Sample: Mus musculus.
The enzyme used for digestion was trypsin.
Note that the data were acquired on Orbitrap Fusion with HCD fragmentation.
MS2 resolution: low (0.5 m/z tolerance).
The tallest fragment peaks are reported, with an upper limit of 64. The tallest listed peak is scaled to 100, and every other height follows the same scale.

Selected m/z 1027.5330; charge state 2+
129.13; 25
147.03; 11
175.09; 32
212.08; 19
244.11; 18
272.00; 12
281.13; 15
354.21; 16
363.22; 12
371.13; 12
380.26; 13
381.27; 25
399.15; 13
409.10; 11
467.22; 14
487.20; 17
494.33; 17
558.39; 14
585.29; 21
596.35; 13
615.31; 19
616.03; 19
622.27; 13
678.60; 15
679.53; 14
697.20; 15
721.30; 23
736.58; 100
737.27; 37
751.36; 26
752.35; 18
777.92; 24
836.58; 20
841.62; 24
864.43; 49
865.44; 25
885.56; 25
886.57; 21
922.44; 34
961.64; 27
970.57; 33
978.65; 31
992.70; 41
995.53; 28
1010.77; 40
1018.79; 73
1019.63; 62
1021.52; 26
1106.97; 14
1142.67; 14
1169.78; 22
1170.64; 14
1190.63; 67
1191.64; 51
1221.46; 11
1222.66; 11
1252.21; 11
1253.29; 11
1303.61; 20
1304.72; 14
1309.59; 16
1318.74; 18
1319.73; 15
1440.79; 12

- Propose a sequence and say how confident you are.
  NPSVSEHLPDEKVQLFSK (99%)

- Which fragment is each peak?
    129.13 y1-H2O
  147.03 y1
  212.08 b2
  281.13 b3-H2O
  363.22 y3-H2O
  380.26 b4-H2O
  381.27 y3
  467.22 b5-H2O
  494.33 y4
  622.27 y5
  721.30 y6 or y12 2+
  751.36 b7
  864.43 b8
  865.44 b8 M+1
  922.44 y16 2+
  970.57 y17 2+
  978.65 y8
  1018.79 prec-H2O 2+
  1190.63 y10
  1191.64 y10 M+1
  1303.61 y11
  1304.72 y11 M+1
  1440.79 y12